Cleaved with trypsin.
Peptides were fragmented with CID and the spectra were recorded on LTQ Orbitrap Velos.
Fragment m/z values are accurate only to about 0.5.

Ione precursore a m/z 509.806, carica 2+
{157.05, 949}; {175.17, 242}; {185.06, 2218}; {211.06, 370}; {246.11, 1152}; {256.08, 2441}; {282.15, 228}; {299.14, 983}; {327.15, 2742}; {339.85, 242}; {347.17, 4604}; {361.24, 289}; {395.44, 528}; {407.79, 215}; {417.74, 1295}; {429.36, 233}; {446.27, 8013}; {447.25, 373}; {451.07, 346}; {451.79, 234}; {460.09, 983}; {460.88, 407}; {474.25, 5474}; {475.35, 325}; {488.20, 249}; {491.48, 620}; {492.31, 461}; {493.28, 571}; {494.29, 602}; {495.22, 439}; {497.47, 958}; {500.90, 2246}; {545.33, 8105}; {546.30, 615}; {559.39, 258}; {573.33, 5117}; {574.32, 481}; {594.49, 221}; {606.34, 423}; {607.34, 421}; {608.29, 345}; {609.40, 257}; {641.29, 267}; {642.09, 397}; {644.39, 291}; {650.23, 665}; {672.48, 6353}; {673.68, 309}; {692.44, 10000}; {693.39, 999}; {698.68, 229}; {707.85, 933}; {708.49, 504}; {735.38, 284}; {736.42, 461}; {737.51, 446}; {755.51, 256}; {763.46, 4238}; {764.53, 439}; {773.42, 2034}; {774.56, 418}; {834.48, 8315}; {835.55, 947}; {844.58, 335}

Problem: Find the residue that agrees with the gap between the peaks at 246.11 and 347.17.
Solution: The step is 101.06; threonine (T) has residue mass 101.05 and matches it.

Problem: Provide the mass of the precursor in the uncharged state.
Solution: Applying (m/z − 1.00728) × 2 yields 1017.597 Da.

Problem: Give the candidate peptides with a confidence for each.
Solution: ALAAFVVTAR
Confidence: almost certain

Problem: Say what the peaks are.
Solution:
mz,ion
157.05,y1-H2O or a2
175.17,y1
185.06,b2
246.11,y2
256.08,b3
299.14,a4
327.15,b4
347.17,y3
417.74,y8++
446.27,y4
447.25,y4 M+1
474.25,b5
475.35,b5 M+1
500.90,prec-H2O++
545.33,y5
546.30,y5 M+1
573.33,b6
574.32,b6 M+1
644.39,a7
672.48,b7
673.68,b7 M+1
692.44,y6
693.39,y6 M+1
755.51,b8-H2O
763.46,y7
764.53,y7 M+1
773.42,b8
774.56,b8 M+1
834.48,y8
835.55,y8 M+1
844.58,b9

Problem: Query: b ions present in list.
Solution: b2, b3, b4, b5, b6, b7, b8 and b9.

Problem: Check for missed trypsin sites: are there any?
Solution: There are none.

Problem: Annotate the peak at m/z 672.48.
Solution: m/z 672.48, ion b7, the first 7 residues (ALAAFVV), charge 1+.